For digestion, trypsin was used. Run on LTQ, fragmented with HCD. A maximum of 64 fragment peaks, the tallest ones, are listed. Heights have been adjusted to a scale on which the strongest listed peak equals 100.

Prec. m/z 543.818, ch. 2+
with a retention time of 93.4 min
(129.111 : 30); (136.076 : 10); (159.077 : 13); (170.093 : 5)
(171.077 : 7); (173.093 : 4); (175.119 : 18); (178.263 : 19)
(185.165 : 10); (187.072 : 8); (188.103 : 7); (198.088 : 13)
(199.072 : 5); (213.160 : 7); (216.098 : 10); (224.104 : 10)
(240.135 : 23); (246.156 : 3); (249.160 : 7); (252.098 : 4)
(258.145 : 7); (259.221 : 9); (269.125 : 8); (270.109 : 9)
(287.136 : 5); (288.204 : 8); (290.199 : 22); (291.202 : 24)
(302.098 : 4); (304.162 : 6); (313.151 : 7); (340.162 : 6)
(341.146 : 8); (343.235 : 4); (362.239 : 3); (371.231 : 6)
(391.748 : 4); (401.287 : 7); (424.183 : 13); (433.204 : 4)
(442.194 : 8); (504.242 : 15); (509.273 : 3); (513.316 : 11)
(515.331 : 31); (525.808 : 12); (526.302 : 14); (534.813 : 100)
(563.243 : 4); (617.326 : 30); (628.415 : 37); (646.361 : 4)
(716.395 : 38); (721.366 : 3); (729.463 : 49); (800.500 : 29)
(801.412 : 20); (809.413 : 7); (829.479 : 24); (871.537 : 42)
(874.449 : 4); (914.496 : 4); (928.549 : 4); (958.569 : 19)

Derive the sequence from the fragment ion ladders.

The precursor is at m/z 543.818, its charge is 2+, and its neutral mass is 1085.621 Da.

For the y series, read from the C-terminus and start from water plus a proton (19.018):
y1 175.119: +156.101 = R
y2 288.204: +113.085 = L/I
y3 401.287: +113.083 = L/I
y4 515.331: +114.044 = N
y5 628.415: +113.084 = L/I
y6 729.463: +101.048 = T
y7 800.500: +71.037 = A
y8 871.537: +71.037 = A
y9 958.569: +87.032 = S
Final y -> MH+: 128.06 = Q

b ions: N-terminus first, starting mass one proton (1.007):
b2 216.098: +215.091 = a gap consistent with N + T, or Q + S
b3 287.136: +71.038 = A

The peptide matched here is QSAATLNLLR; its mass is calculated as 1085.619 Da. The ladders do not distinguish L from I.

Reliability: confident
Annotated peaks: {"173.093": "internal AT", "175.119": "y1", "188.103": "a2", "198.088": "b2-18", "199.072": "b2-17", "216.098": "b2", "269.125": "b3-18", "270.109": "b3-17", "287.136": "b3", "288.204": "y2", "340.162": "b4-18", "341.146": "b4-17", "391.748": "y7-18^2", "401.287": "y3", "442.194": "b5-17", "515.331": "y4", "534.813": "parent-18^2", "628.415": "y5", "729.463": "y6", "800.500": "y7", "871.537": "y8", "958.569": "y9"}
Likely also present: ASVIVLAEER (2+), giving b2 159.077, b3 258.145, y2 304.162, b4 371.231, y3 433.204, y4 504.242, y5 617.326, y6 716.395, y7 829.479, y8 928.549